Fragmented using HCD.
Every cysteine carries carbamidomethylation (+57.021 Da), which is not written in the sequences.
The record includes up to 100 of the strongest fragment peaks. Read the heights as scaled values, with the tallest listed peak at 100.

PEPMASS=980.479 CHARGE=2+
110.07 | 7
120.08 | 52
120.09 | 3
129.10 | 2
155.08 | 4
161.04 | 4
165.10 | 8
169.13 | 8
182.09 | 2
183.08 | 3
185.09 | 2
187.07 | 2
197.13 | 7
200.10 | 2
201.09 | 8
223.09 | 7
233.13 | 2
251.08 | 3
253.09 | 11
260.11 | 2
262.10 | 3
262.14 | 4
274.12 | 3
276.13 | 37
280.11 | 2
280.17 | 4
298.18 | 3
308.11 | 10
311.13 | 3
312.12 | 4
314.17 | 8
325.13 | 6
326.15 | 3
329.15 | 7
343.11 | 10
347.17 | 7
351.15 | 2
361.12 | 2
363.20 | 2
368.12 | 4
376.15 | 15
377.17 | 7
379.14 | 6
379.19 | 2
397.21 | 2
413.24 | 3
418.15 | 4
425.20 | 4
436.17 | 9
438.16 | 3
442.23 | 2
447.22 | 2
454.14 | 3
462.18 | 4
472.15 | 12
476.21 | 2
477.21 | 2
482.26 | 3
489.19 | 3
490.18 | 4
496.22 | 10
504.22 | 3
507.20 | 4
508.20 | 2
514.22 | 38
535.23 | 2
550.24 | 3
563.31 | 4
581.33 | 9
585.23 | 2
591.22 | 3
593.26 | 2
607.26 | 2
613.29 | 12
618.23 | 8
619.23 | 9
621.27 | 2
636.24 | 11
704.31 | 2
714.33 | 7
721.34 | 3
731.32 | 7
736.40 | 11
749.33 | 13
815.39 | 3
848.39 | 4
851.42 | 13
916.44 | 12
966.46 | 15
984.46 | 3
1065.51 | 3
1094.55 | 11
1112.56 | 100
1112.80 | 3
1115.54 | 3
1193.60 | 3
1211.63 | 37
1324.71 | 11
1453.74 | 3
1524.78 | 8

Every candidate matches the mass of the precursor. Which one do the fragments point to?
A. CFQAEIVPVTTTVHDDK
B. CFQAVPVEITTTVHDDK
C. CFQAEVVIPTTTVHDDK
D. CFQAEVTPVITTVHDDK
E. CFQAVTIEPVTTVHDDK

A - CFQAEIVPVTTTVHDDK. Match counts for b and y ions: 18 for A, 12 for B, 14 for C, 13 for D and 11 for E.

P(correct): 0.99
Identified fragments:
mz,ion
110.07,imm. H
120.08,imm. F
129.10,y_1-H2O
169.13,int. VP-CO
183.08,int. AE-H2O
197.13,int. VP
200.10,int. QA
201.09,int. AE
253.09,int. HD
262.14,y_2
276.13,int. FQ
280.11,a_2
280.17,int. PVT-H2O
298.18,int. PVT
308.11,b_2
311.13,int. QAE-H2O
314.17,int. AEI
329.15,int. QAE
347.17,int. FQA
368.12,int. HDD
377.17,y_3
413.24,int. AEIV
418.15,b_3-H2O
436.17,b_3
442.23,int. QAEI
489.19,b_4-H2O
490.18,b_4-NH3
496.22,y_4-H2O
507.20,b_4
514.22,y_4
613.29,y_5
618.23,b_5-H2O
636.24,b_5
714.33,y_6
721.34,a_6
731.32,b_6-H2O
749.33,b_6
815.39,y_7
848.39,b_7
916.44,y_8
1094.55,y_10-H2O
1112.56,y_10
1211.63,y_11
1324.71,y_12
1453.74,y_13
1524.78,y_14